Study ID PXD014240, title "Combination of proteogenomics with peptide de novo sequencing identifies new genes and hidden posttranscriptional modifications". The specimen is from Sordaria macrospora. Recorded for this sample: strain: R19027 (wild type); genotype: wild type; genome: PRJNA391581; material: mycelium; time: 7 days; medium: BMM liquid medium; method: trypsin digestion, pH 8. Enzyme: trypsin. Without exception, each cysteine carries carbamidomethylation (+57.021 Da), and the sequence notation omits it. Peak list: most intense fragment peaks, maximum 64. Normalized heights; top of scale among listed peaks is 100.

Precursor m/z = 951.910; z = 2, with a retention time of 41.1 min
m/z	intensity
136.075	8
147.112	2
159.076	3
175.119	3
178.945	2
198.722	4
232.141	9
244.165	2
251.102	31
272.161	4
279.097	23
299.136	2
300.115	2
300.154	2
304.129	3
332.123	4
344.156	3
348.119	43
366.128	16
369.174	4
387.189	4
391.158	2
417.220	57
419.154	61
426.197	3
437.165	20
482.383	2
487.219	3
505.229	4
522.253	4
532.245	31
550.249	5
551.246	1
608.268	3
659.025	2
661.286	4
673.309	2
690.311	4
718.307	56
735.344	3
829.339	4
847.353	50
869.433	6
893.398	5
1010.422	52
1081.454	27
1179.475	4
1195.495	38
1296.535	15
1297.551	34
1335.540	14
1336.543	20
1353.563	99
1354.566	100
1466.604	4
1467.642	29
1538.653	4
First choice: DYSALGTNAYEGEDGQGR, probability 99%
Modified residues: none
Formula: C78H115N23O33
Intensity explained: 86%
Bond coverage: 15 of 17
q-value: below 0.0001
Protein: FAS1 domain-containing protein (SMACR_05783, A0A8S8ZEW8)
Neutral mass: 1901.805 Da
Assignments: Imm-Y = 136.075 | int SA = 159.076 | y1 = 175.119 | y2 = 232.141 | a2 = 251.102 | int SAL = 272.161 | b2 = 279.097 | int GTNA = 344.156 | b3-H2O = 348.119 | b3 = 366.128 | y4 = 417.220 | b4-H2O = 419.154 | b4 = 437.165 | a5 = 522.253 | y5 = 532.245 | b5 = 550.249 | y6 = 661.286 | b7-H2O = 690.311 | y7 = 718.307 | y8-H2O = 829.339 | y8 = 847.353 | b9 = 893.398 | y9 = 1010.422 | y10 = 1081.454 | y11 = 1195.495 | y12 = 1296.535 | y13-H2O = 1335.540 | y13-NH3 = 1336.543 | y13 = 1353.563 | y13+i = 1354.566